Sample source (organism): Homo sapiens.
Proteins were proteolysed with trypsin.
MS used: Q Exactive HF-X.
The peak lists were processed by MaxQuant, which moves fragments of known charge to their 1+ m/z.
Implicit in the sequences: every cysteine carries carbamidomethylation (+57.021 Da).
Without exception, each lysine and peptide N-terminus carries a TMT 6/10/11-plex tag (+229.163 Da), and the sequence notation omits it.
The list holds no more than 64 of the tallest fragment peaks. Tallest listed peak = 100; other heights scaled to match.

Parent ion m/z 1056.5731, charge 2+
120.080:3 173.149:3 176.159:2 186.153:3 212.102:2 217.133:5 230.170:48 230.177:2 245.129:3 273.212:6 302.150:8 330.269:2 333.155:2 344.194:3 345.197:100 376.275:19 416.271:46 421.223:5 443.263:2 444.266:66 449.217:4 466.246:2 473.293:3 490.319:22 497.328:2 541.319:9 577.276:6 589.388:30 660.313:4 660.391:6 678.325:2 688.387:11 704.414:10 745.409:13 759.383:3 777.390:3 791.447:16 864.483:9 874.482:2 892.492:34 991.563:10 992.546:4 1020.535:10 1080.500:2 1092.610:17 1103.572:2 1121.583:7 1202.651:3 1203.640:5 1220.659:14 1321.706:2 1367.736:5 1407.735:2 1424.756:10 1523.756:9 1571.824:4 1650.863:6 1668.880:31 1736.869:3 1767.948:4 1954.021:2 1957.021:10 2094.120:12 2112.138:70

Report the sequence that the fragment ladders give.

Converting the precursor at m/z 1056.5731 (2+) to neutral mass gives 2111.132 Da.

Beginning at water plus a proton (19.018), read the y ions from the C-terminus:
y1 376.275: +357.257 = K(+229.16)
y2 490.319: +114.044 = N
y3 589.388: +99.069 = V
y4 704.414: +115.026 = D
y5 791.447: +87.033 = S
y7 991.563: +200.116 = possibly L/I + S, or T + V
y8 1092.610: +101.047 = T
y10 1367.736: +275.126 = possibly F + Q
y11 1424.756: +57.020 = G
y12 1571.824: +147.068 = F
y13 1668.880: +97.056 = P
y14 1767.948: +99.068 = V
From the last y ion to the whole peptide (MH+): 344.19 = D with the terminal +229.16

The b series is read from the N-terminus and starts from a proton (1.007):
b1 345.197: +344.190 = D with the terminal +229.16
b2 444.266: +99.069 = V
b3 541.319: +97.053 = P
b4 688.387: +147.068 = F
b5 745.409: +57.022 = G
b7 1020.535: +275.126 = possibly F + Q
b8 1121.583: +101.048 = T
b9 1220.659: +99.076 = V
b10 1321.706: +101.047 = T
b12 1523.756: +202.050 = possibly D + S
b14 1736.869: +213.113 = possibly G + R, or N + V
Gap from the last b ion to MH+ - H2O: 357.26 = K(+229.16)

The steps fix DVPFG<275.126>TVTSDVNK, where a mass stands for residues that they leave open.

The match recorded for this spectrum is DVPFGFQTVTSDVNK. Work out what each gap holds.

Gap 275.126 -> FQ (275.127)
Whole peptide: calculated 2111.130 Da, measured 2111.132.

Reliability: 99%
Interpreted peaks:
b(1)	345.197
precursor	2112.138
b(2)	444.266
whole tag	230.170
a(2)	416.271
y(13)	1668.880
y(3)	589.388
y(2)	490.319
y(1)	376.275
y(8)	1092.610
y(5)	791.447
b(9)	1220.659
b(5)	745.409
b(4)	688.387
y(7)	991.563
b(7)	1020.535
y(11)	1424.756
y(4)	704.414
b(3)	541.319
b(12)	1523.756
internal-PFG	302.150
b(8)	1121.583
a(4)	660.391
y(13)-18	1650.863
internal-PFGFQ	577.276
internal-PF-28	217.133
y(10)	1367.736
a(7)	992.546
internal-PFGF	449.217
y(12)	1571.824
y(14)	1767.948
internal-PF	245.129
b(9)-18	1202.651
y(2)-17	473.293
imm. F	120.080
b(14)	1736.869
internal-VPF	344.194
b(10)	1321.706
internal-PFGFQT	678.325
b(8)-18	1103.572
y(11)-17	1407.735
internal-GFQ	333.155